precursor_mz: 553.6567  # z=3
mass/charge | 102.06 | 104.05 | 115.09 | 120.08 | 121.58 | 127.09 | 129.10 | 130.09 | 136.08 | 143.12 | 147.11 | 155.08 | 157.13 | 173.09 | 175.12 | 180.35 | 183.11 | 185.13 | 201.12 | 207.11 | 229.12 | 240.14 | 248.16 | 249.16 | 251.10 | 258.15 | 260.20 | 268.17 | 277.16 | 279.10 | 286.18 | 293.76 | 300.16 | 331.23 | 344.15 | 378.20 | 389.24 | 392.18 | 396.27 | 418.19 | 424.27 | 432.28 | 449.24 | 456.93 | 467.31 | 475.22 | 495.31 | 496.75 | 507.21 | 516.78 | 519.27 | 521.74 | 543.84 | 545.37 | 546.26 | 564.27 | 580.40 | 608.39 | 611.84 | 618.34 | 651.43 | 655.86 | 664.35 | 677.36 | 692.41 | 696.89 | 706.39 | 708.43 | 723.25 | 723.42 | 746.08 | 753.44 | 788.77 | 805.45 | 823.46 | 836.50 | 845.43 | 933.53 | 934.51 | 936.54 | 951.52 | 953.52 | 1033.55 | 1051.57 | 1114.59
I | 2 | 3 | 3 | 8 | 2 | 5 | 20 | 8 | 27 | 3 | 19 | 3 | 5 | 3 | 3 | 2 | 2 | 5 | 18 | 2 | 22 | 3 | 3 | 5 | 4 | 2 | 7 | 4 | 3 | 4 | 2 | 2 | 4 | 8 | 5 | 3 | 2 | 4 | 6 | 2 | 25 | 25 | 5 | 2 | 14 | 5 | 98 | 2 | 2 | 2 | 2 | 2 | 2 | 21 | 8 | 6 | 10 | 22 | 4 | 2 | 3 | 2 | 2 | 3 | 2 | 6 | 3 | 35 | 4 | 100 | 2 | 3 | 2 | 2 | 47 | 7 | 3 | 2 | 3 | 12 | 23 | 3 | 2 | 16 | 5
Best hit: RGPLALDLDYITAIK, 99%
Theoretical neutral mass: 1657.9403 Da
Cleavages seen: 11 of 14
Organism: Methanococcus maripaludis
Explained peaks: y1 +K (147.11), y2 +I (260.20), y3 +A (331.23), y4 +T (432.28), y5 +I (545.37), y6 +Y (708.43), y7 +D (823.46), y8 +L (936.54), y9 +D (1051.57), y11(2+) +AL (618.34), b4 (424.27), b5 +A (495.31), b5(2+) (248.16), b6 +L (608.39), b7 +D (723.42), b8 +L (836.50), b9 +D (951.52), b10 +Y (1114.59), y1-H2O (129.10), y1-NH3 (130.09), y7-H2O (805.45), b7-NH3 (706.39), b12-H2O(2+) (655.86), a4 (396.27), a5 (467.31), a6 (580.40), int(GP-CO) (127.09), int(GP) (155.08), int(LA-CO) (157.13), int(TA) (173.09), int(LA) (185.13), int(LD-CO) (201.12), int(LD) (229.12), int(YI-CO) (249.16), int(DY-CO) (251.10), int(GPL) (268.17), int(YI) (277.16), int(DY) (279.10), int(ITA) (286.18), int(ALD) (300.16), int(DLD) (344.15), int(YIT) (378.20), int(LDY) (392.18), int(YITA) (449.24), int(DLDY) (507.21), immonium Y (136.08)

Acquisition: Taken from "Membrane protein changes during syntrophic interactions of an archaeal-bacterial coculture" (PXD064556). Species in the dataset: Nitratidesulfovibrio vulgaris str. Hildenborough and Methanococcus maripaludis S2. Experimental condition: treatment: monoculture; material: whole cells; medium: CCMA medium, anaerobic, 37 °C; time: stationary phase. Protease for the digest: trypsin. Acquired on Orbitrap Exploris 480 with HCD.